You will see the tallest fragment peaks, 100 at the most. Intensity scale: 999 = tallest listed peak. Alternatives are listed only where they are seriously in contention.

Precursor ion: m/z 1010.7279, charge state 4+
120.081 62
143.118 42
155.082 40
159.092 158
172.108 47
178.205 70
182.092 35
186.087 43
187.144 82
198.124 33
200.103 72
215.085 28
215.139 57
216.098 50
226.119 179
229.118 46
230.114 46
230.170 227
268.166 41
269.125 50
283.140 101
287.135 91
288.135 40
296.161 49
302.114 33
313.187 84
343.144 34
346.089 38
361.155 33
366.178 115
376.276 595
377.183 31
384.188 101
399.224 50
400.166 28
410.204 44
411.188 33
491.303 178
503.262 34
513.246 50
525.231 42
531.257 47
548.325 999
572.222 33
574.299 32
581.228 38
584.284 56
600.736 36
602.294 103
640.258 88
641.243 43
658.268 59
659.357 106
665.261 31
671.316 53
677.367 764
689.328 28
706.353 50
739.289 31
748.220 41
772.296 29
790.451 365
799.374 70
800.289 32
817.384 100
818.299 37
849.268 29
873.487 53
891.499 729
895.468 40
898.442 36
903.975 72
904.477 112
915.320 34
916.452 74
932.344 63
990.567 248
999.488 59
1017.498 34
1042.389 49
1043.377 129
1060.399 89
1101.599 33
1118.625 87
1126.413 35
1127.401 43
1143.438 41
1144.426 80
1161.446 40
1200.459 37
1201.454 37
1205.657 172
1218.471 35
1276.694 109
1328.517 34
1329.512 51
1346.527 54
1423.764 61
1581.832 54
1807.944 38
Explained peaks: 376.276 -> y1; 491.303 -> y2; 548.325 -> y3; 677.367 -> y4; 790.451 -> y5; 891.499 -> y6; 990.567 -> y7; 1118.625 -> y8; 1205.657 -> y9; 1276.694 -> y10; 1423.764 -> y11; 1581.832 -> y13; 903.975 -> y15^2; 200.103 -> b2; 313.187 -> b3; 658.268 -> b6; 818.299 -> b7; 932.344 -> b8; 1060.399 -> b9; 1161.446 -> b10; 1218.471 -> b11; 1346.527 -> b12; 659.357 -> y4-18; 873.487 -> y6-18; 1101.599 -> y8-17; 895.468 -> y15-17^2; 182.092 -> b2-18; 296.161 -> b3-17; 410.204 -> b4-18; 411.188 -> b4-17; 525.231 -> b5-18; 640.258 -> b6-18; 641.243 -> b6-17; 800.289 -> b7-18; 915.320 -> b8-17; 1042.389 -> b9-18; 1043.377 -> b9-17; 1143.438 -> b10-18; 1144.426 -> b10-17; 1200.459 -> b11-18; 1201.454 -> b11-17; 1328.517 -> b12-18; 1329.512 -> b12-17; 172.108 -> a2; 186.087 -> GQ internal; 187.144 -> TL-28 internal; 198.124 -> PQ-28 internal; 215.139 -> TL internal; 216.098 -> SQ internal; 226.119 -> PQ internal; 229.118 -> ID internal; 230.114 -> QT internal; 269.125 -> QTG-18 internal; 283.140 -> PQG internal; 287.135 -> QTG internal; 302.114 -> DW internal; 343.144 -> QMT-18 internal; 346.089 -> DDD internal; 361.155 -> QMT internal; 377.183 -> GTFA internal; 384.188 -> PQGT internal; 399.224 -> GLLD internal; 531.257 -> PQGTF internal; 602.294 -> PQGTFA internal; 120.081 -> imm F; 159.092 -> imm W; 230.170 -> whole tag; 904.477 -> y15^2+i
Proposed peptides:
1. QAIDDDC[+57.0215]NQTGQMTAGLLDWPQGTFASQVTLEGDK[+229.1629] (prob. 99%)
Modified residues: carbamidomethylation on C7 and a TMT 6/10/11-plex tag on K35
Calculated monoisotopic mass: 4038.8778 Da
Error: +1.2 ppm
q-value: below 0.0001
Precursor neutral mass: 4038.882 Da
Order taken from the database: Q1-A2, M13-W20, P21-Q22, G23-T24

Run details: Species of origin: Mus musculus. Sample conditions: run type: fraction series; material: liver; genotype: Hlcs floxed; time: 24 h fasted; tmt mix: eGFP-injected control and iCre-injected Hlcs liver knockout; fraction: 14. The peptides result from digestion with trypsin. MS/MS on Orbitrap Fusion Lumos, fragmentation by HCD.